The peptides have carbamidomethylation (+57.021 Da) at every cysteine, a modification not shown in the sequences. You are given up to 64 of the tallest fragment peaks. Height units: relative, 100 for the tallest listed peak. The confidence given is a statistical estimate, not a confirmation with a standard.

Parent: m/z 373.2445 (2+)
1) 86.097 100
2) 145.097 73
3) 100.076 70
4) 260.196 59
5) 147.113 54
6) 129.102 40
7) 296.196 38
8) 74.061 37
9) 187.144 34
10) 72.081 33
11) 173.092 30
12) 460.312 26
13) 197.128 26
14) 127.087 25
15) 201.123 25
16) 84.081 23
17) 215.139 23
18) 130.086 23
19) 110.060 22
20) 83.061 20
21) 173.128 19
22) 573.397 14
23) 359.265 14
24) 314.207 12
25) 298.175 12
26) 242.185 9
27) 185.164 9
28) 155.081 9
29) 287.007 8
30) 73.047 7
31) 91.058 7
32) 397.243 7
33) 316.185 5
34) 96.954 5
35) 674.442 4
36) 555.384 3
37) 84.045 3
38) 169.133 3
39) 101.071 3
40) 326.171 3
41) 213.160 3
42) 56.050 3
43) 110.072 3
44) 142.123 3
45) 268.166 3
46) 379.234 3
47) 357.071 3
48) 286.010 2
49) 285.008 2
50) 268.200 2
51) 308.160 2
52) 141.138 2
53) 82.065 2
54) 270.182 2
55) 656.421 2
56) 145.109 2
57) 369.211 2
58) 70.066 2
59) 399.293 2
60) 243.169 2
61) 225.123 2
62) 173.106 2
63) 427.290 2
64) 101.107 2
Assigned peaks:
immonium V: 72.081
immonium T: 74.061
immonium K-NH3: 84.081
immonium L/I: 86.097
immonium K: 101.107
y1-H2O: 129.102
y1-NH3: 130.086
a2: 145.097
y1: 147.113
b2-H2O: 155.081
b2: 173.092
internal TV-CO: 173.128
internal VL-CO: 185.164
internal TL-CO: 187.144
internal TL-H2O: 197.128
internal TV: 201.123
internal VL: 213.160
internal TL: 215.139
y2-H2O: 242.185
y2-NH3: 243.169
y2: 260.196
b3-H2O: 268.166
internal LTV-H2O: 296.196
internal TLT-H2O: 298.175
internal LTV: 314.207
internal TLT: 316.185
y3: 359.265
b4-H2O: 369.211
internal LTVL: 427.290
y4: 460.312
y5-H2O: 555.384
y5: 573.397
y6: 674.442
Candidate sequences:
1) ATLTVLK 99%
PTMs: none
Molecular formula: C34H64N8O10
Matched intensity: 77%
Backbone bonds with an ion: 6 of 6
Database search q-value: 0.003
Order not shown by the fragments: none

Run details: Protease for the digest: trypsin. Spectra were acquired by HCD fragmentation.